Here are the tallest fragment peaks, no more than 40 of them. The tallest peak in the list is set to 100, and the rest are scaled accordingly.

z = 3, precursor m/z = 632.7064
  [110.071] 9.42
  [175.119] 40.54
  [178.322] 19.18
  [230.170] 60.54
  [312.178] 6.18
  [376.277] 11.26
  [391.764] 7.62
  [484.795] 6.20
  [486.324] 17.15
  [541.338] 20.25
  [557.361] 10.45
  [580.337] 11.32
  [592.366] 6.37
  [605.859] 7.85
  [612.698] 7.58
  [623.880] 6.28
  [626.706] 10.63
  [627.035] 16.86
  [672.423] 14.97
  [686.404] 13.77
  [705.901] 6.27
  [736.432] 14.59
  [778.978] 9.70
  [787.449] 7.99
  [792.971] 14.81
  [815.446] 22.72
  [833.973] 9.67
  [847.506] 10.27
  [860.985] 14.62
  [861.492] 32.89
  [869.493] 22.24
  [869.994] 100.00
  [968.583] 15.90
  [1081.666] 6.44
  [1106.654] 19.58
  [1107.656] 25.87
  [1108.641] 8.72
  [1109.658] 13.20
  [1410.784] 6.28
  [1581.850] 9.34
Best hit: K[+229.1629]QAEEIGEK[+229.1629]LHR [0.95]
Molecular formula: C77[13C]8H144N22[15N]2O24
Mass error: -1.1 ppm
Explained intensity: 48%
Bond coverage: 9 of 11
Source protein: Plectin (PLEC, Q15149)
Precursor neutral mass: 1895.097 Da
Stretches of unproven order: K1-Q2, G7-E8
Ions assigned: 110.07 (Imm-H) | 175.12 (y1) | 230.17 (cleaved tag) | 312.18 (y2) | 391.76 (y4 2+) | 484.80 (y6 2+) | 486.32 (b2) | 541.34 (y7 2+) | 557.36 (b3) | 605.86 (y8 2+) | 626.71 (p-H2O 3+) | 627.04 (p-NH3 3+) | 686.40 (b4) | 705.90 (y10 2+) | 736.43 (b9 2+) | 787.45 (a5) | 792.97 (b10 2+) | 815.45 (b5) | 968.58 (y6) | 1081.67 (y7) | 1410.78 (y10)

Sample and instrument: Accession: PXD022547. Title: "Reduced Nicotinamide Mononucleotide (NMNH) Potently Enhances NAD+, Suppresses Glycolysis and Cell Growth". Taxon: Homo sapiens. Sample details: material: cultured cells. Digestion enzyme: trypsin. Tandem mass spectra were obtained on Orbitrap Fusion Lumos by means of HCD fragmentation.